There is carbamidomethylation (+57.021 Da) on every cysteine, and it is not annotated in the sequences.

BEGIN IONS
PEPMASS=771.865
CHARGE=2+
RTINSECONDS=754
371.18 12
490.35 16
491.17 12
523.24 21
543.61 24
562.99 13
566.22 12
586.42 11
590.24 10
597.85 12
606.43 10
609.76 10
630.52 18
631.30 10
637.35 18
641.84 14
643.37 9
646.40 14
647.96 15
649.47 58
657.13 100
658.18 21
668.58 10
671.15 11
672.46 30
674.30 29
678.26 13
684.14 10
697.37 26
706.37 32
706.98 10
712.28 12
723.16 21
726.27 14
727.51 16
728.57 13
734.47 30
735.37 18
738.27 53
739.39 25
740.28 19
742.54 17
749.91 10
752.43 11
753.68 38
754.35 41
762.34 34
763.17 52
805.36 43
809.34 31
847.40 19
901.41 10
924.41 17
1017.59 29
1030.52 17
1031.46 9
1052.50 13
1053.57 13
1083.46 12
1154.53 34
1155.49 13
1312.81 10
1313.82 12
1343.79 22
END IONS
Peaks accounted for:
y3-H2O	371.18
y11 2+	672.46
b6	734.47
b6 iso1	735.37
y6	738.27
y6 iso1	739.39
parent-H2O 2+	763.17
b7	805.36
y7	809.34
y8	924.41
b9	1017.59
y9	1052.50
b10	1154.53
b10 iso1	1155.49
y11	1343.79
Putative peptide: AQYQKDAPDHQEL (prob. 99%)
Matched intensity: 31%
Backbone bonds with an ion: 7 of 12
Neutral mass: 1541.715 Da

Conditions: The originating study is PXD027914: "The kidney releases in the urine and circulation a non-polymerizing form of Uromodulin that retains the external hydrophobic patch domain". In terms of species, the sample is from Homo sapiens. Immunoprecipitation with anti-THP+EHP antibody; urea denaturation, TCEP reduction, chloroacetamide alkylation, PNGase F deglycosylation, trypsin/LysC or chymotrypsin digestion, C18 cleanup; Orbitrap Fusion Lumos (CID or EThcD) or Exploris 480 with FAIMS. Sample conditions: method: Orbitrap Fusion Lumos, chymotrypsin digest, CID. Protease for the digest: chymotrypsin. Fragmentation = CID. The fragment scans are low resolution (about ±0.5 m/z).